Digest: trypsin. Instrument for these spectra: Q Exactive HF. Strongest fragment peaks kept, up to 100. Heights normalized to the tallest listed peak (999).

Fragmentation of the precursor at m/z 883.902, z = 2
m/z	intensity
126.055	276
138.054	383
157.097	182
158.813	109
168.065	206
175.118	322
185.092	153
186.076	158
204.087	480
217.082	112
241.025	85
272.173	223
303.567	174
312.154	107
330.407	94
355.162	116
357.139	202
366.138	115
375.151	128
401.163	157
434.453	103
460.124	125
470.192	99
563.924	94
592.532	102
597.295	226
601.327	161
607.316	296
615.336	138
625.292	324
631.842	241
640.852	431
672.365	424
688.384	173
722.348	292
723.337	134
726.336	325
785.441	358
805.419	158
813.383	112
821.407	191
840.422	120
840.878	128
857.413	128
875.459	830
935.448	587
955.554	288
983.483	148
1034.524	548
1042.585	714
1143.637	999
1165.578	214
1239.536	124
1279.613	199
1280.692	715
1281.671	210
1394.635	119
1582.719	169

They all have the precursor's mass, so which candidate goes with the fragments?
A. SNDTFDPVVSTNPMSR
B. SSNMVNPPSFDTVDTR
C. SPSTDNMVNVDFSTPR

SPSTDNMVNVDFSTPR, choice C.

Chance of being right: 0.99
Marked peaks: {"a2": 157.097, "y1": 175.118, "b2": 185.092, "y2": 272.173, "b4-H2O": 355.162, "b5-H2O": 470.192, "y5": 607.316, "y6": 722.348, "y7": 821.407, "y8": 935.448, "y9": 1034.524, "y10": 1165.578, "y11": 1279.613, "y12": 1394.635, "y14": 1582.719}